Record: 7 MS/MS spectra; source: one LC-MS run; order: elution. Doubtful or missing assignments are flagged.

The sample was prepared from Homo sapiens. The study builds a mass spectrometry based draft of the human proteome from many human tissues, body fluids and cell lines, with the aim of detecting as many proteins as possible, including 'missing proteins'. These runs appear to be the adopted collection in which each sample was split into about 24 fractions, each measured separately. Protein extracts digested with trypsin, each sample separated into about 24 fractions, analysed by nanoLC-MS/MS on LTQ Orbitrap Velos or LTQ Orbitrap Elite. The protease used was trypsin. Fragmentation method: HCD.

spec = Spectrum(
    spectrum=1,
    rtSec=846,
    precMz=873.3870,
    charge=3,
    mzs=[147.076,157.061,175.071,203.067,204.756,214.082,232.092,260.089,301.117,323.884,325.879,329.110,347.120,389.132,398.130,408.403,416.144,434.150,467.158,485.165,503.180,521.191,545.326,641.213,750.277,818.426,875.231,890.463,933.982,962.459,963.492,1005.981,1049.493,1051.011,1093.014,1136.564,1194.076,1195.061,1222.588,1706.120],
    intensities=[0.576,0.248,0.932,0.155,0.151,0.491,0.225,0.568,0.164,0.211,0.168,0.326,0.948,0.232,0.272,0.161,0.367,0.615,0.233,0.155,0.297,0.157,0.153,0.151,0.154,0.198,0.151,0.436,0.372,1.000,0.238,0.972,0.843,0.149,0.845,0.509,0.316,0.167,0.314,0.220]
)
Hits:
* SSGN[+0.9840]SSSSGSGSGSTSAGSSSPGARRETK (prob. 90%)
Molecular formula: C97H164N36O49; Share of listed intensity explained: 64%; Bonds covered: 7 of 28; Neutral mass: 2617.139 Da
Fragment matches:
m/z 147.076: a2+
m/z 157.061: b2-H2O+
m/z 175.071: b2+
m/z 203.067: int N[+0.9840]S
m/z 214.082: b3-H2O+
m/z 232.092: b3+
m/z 260.089: int SGN[+0.9840]
m/z 329.110: b4-H2O+
m/z 347.120: b4+
m/z 416.144: b5-H2O+
m/z 434.150: b5+
m/z 503.180: b6-H2O+
m/z 521.191: b6+
m/z 962.459: y21++
m/z 1005.981: y22++
m/z 1049.493: y23++
m/z 1093.014: y24++

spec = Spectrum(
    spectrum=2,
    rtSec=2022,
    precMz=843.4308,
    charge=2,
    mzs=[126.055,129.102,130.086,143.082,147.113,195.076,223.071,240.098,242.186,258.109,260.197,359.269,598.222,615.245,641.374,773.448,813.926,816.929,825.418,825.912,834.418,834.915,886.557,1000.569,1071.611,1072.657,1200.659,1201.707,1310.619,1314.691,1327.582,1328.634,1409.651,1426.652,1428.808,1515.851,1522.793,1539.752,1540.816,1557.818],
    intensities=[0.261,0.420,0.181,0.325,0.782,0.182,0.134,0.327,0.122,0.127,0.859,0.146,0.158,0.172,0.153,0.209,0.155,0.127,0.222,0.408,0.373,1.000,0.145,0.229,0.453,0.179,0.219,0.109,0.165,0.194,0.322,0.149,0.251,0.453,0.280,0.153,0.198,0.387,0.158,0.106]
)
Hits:
* [+42.0106]-QSNNEANLREEVLK (prob. 99%)
Molecular formula: C69H116N22O27; Share of listed intensity explained: 69%; Bonds covered: 9 of 13; Neutral mass: 1684.847 Da
Fragment matches:
m/z 129.102: y1-H2O+
m/z 130.086: y1-NH3+
m/z 143.082: a1+
m/z 147.113: y1+
m/z 240.098: b2-H2O+
m/z 242.186: y2-H2O+
m/z 258.109: b2+
m/z 260.197: y2+
m/z 359.269: y3+
m/z 615.245: b5+
m/z 773.448: y6+
m/z 834.418: prec-H2O++
m/z 834.915: prec-NH3++
m/z 1000.569: y8+
m/z 1071.611: y9+
m/z 1200.659: y10+
m/z 1314.691: y11+
m/z 1327.582: b11+
m/z 1409.651: b12-NH3+
m/z 1426.652: b12+
m/z 1539.752: b13+

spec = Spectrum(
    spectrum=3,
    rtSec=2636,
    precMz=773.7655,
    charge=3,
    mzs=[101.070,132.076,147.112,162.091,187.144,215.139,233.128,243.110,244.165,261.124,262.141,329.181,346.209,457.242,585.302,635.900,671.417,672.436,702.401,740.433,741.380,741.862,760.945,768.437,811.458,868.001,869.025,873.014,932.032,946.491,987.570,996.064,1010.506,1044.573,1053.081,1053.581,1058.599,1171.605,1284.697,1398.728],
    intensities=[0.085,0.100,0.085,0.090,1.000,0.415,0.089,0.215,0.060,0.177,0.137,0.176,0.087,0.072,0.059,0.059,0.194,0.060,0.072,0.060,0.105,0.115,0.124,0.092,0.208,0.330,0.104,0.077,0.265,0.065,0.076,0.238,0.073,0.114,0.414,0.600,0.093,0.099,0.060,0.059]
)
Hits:
* TLNQQLTNHIRESLPALRSK (prob. 90%)
Molecular formula: C99H171N33O31; Share of listed intensity explained: 70%; Bonds covered: 8 of 19; Neutral mass: 2318.275 Da
Fragment matches:
m/z 101.070: imm Q
m/z 147.112: y1+
m/z 187.144: a2+
m/z 215.139: b2+
m/z 243.110: int NQ
m/z 329.181: b3+
m/z 457.242: b4+
m/z 585.302: b5+
m/z 671.417: y6+
m/z 760.945: y13++
m/z 811.458: y14++
m/z 868.001: y15++
m/z 932.032: y16++
m/z 996.064: y17++
m/z 1044.573: y18-NH3++
m/z 1053.081: y18++
m/z 1053.581: y18++ iso1

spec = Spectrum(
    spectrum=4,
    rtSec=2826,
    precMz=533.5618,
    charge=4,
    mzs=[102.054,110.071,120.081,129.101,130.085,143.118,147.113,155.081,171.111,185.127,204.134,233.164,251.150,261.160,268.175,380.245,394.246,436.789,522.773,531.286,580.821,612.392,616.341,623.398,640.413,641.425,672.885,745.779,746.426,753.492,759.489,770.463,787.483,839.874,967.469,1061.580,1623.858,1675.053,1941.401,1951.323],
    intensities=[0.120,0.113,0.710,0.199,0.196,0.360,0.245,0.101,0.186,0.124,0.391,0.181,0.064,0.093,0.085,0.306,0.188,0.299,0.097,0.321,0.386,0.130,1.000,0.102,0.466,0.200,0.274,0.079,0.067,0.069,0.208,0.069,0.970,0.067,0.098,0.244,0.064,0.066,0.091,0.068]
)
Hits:
* KRILEFIAVSQLRGSTQGK (prob. 90%)
Molecular formula: C94H163N29O27; Share of listed intensity explained: 79%; Bonds covered: 7 of 18; Neutral mass: 2130.218 Da
Fragment matches:
m/z 102.054: imm E
m/z 120.081: imm F
m/z 129.101: y1-H2O+
m/z 130.085: y1-NH3+
m/z 143.118: int AV-CO
m/z 147.113: y1+
m/z 171.111: int AV
m/z 185.127: int IA
m/z 204.134: y2+
m/z 233.164: int FI-CO
m/z 261.160: int FI
m/z 268.175: b2-NH3+
m/z 394.246: b6++
m/z 522.773: y10-NH3++
m/z 531.286: y10++
m/z 580.821: y11++
m/z 616.341: y12++
m/z 640.413: b5+
m/z 672.885: y13++
m/z 746.426: y14++
m/z 759.489: a6+
m/z 770.463: b6-NH3+
m/z 787.483: b6+
m/z 1061.580: y10+

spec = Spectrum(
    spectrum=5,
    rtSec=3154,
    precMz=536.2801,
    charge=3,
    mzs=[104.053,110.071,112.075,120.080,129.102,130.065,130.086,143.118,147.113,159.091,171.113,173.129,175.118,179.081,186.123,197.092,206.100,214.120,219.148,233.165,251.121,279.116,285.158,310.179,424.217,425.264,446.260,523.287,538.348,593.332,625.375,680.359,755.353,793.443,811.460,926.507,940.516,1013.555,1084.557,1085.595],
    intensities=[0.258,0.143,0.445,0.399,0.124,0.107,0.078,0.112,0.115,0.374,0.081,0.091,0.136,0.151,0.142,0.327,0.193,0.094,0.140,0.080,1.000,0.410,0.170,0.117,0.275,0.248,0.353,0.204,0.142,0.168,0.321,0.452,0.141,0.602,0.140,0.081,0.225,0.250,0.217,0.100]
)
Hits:
* [+42.0106]-PGINVASDWSIHLR (prob. 99%)
Molecular formula: C72H111N21O21; Share of listed intensity explained: 48%; Bonds covered: 9 of 13; Neutral mass: 1605.818 Da
Fragment matches:
m/z 110.071: imm H
m/z 112.075: a1+
m/z 143.118: int GI-CO
m/z 159.091: imm W
m/z 171.113: int GI
m/z 175.118: y1+
m/z 179.081: b2-H2O+
m/z 186.123: int NV-CO
m/z 197.092: b2+
m/z 214.120: int NV
m/z 285.158: int GIN
m/z 310.179: b3+
m/z 424.217: b4+
m/z 425.264: y3+
m/z 523.287: b5+
m/z 538.348: y4+
m/z 625.375: y5+
m/z 793.443: y6-H2O+
m/z 811.460: y6+
m/z 1084.557: y9+

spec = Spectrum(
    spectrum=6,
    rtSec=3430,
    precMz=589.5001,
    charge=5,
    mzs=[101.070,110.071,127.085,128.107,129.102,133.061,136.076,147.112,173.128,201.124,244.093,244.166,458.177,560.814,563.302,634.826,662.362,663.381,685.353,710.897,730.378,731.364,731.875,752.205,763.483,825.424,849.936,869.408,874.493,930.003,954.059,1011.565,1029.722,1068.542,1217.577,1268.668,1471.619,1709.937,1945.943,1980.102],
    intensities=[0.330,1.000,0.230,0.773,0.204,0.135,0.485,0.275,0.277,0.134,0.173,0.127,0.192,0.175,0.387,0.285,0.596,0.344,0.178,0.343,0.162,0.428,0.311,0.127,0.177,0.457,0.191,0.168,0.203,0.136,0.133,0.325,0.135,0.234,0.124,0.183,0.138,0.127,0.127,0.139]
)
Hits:
* [+42.0106]-LLRFQSSHHPTDITSLDQYVERMK (prob. 90%)
Molecular formula: C129H203N37O40S; Share of listed intensity explained: 57%; Bonds covered: 11 of 23; Neutral mass: 2942.464 Da
Fragment matches:
m/z 110.071: imm H
m/z 128.107: a1+
m/z 136.076: imm Y
m/z 147.112: y1+
m/z 201.124: int SL
m/z 244.093: int DQ
m/z 563.302: y4+
m/z 634.826: y10++
m/z 662.362: y5+
m/z 685.353: y11++
m/z 731.364: b12++
m/z 825.424: y6+
m/z 849.936: y14++
m/z 874.493: b7+
m/z 1011.565: b8+
m/z 1068.542: y8+

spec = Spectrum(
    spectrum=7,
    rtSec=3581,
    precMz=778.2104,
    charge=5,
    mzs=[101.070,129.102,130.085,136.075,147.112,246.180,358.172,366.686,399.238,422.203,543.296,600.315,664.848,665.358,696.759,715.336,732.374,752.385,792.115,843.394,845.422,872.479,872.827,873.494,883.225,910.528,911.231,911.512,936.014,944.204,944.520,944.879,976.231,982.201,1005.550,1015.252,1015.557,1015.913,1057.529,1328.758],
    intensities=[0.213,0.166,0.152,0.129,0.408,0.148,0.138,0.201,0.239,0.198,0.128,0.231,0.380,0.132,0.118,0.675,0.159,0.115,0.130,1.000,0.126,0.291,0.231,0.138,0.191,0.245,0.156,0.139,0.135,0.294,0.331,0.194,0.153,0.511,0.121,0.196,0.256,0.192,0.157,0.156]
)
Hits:
* RIEGSGDQVDTLELSGGARIN[+0.9840]RIFHERFPFELVK (prob. 30%)
* RIEGSGDQVDTLELSGGARINRIFHERFPFELVK picked at isotope +1 (prob. 30%)
A deamidated peptide is hard to tell from a heavier isotope of the unmodified one.
Neutral mass: 3886.016 Da
Fragment matches, taking the likeliest candidate:
m/z 101.070: imm Q
m/z 129.102: y1-H2O+
m/z 130.085: y1-NH3+
m/z 147.112: y1+
m/z 246.180: y2+
m/z 358.172: b7++
m/z 399.238: b3+
m/z 422.203: b8++
m/z 543.296: b5+
m/z 600.315: b6+
m/z 715.336: b7+
m/z 843.394: b8+
m/z 1015.557: y26+++